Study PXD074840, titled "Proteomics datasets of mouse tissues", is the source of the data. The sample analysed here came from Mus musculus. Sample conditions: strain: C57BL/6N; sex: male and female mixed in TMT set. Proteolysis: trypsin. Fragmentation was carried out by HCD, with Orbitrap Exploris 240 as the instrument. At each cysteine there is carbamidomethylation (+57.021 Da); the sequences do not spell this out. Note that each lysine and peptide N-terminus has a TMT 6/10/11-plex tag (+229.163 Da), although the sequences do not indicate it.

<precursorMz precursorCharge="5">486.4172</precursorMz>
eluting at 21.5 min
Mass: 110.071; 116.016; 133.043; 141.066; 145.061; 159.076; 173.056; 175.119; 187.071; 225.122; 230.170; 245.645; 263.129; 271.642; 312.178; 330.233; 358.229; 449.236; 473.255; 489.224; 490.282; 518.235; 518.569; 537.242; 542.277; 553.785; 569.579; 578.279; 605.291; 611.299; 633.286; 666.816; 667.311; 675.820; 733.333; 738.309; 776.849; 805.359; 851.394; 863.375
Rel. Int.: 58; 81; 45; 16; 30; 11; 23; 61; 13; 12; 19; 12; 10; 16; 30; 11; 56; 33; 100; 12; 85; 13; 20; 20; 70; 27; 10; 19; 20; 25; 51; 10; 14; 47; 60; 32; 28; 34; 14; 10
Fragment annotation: imm(H) 110.071 | imm(C(cam)) 133.043 | int GS 145.061 | int AD-CO 159.076 | int DG 173.056 | y1 175.119 | int AD 187.071 | y3++ 225.122 | whole tag 230.170 | y2 312.178 | a1 330.233 | b1 358.229 | y3 449.236 | b2 473.255 | y11+++ 489.224 | y12+++ 518.235 | y12+++ 13C 518.569 | y13+++ 537.242 | y8++ 553.785 | y4 578.279 | a3 605.291 | y9++ 611.299 | b3 633.286 | y10-H2O++ 666.816 | y10-NH3++ 667.311 | y10++ 675.820 | y11++ 733.333 | y5 738.309 | y12++ 776.849 | y13++ 805.359 | y6 851.394
Likeliest peptide: QDCADGSDEDRVLCEHHR
Est. probability: 99%
Runners-up: nothing close
Error: +0.1 ppm | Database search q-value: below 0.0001 | From protein: Low-density lipoprotein receptor-related protein 2 (Lrp2, A2ARV4) | Location: 3578-3595 | Organism: Mus musculus | Neutral mass: 2427.050 Da | Order not fixed by the main ion series: A4-D5, R11-V12